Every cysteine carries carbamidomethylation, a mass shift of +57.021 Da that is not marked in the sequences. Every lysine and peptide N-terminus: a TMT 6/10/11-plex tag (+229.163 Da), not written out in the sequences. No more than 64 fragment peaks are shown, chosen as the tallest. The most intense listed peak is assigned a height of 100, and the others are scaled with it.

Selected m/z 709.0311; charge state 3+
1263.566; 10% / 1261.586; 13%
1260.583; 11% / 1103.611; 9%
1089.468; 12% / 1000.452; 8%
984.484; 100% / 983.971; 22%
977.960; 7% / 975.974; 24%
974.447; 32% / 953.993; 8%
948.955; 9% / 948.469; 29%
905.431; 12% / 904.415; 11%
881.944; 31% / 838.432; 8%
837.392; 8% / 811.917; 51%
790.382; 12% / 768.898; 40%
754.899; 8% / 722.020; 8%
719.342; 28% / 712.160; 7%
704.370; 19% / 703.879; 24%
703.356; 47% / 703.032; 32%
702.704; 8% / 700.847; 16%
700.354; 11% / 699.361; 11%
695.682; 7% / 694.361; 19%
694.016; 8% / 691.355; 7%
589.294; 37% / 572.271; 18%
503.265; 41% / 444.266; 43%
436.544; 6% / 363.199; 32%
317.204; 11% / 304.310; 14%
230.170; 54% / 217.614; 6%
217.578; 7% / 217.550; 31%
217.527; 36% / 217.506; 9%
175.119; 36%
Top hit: SADSEANTSSKPESTR - very strong
Modified residues: only the fixed ones; Elemental formula: C80[13C]8H147N23[15N]2O35; Monoisotopic mass: 2124.0700 Da; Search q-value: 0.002; Organism: Rattus norvegicus; Neutral mass: 2124.071 Da; Order not fixed by the main ion series: A2-D3, S4-E5, T8-K11, P12-E13, S14-T15
Fragment matches: y1 at 175.119, intact tag at 230.170, b1 at 317.204, y3 at 363.199, b3 at 503.265, y5-17 at 572.271, y5 at 589.294, parent-18^3+ at 703.032, parent-17^3+ at 703.356, y11^2+ at 703.879, b5 at 719.342, b11^2+ at 768.898, b6 at 790.382, y13^2+ at 811.917, b13^2+ at 881.944, b7 at 904.415, b15^2+ at 975.974, y8-17 at 1103.611

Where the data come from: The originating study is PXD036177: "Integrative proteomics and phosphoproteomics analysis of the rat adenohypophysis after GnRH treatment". The sample derives from Rattus norvegicus. Sample details: material: adenohypophysis; multiplexed conditions: negative control and GnRH (gonadorelin) treated. Digestion of the proteins employed trypsin. These are HCD spectra acquired on Q Exactive HF.